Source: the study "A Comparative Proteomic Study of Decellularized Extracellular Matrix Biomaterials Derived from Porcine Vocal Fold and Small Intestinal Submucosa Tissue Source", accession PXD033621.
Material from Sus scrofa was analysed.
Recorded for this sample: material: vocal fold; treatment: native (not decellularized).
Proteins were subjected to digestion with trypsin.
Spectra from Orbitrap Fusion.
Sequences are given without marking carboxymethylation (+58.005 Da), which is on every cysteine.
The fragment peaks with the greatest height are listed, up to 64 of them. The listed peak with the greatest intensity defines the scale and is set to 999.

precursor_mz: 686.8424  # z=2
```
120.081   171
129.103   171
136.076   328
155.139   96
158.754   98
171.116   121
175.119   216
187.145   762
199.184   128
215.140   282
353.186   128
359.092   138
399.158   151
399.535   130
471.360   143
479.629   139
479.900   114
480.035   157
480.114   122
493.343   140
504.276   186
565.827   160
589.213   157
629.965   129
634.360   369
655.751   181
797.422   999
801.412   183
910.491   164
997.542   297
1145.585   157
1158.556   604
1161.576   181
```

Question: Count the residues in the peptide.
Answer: A total of 12 residues.

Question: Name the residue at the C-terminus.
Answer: R, that is, arginine.

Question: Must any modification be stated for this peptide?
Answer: Modifications to report: none.

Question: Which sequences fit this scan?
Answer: TLCSIYSLGTTR (almost certain)

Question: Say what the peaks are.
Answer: 797.422 -> y7 | 187.145 -> a2 | 1158.556 -> y10 | 634.360 -> y6 | 136.076 -> Y immonium | 997.542 -> y9 | 215.140 -> b2 | 175.119 -> y1 | 910.491 -> y8 | 171.116 -> internal LG

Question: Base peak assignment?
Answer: The peak at m/z 797.422 is assigned to y7, which represents the last 7 residues (YSLGTTR), charge 1+.

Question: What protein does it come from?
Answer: Ryanodine receptor 1 (RYR1, P16960), residues 3169 to 3180; it is shared, with other genes numbering 6.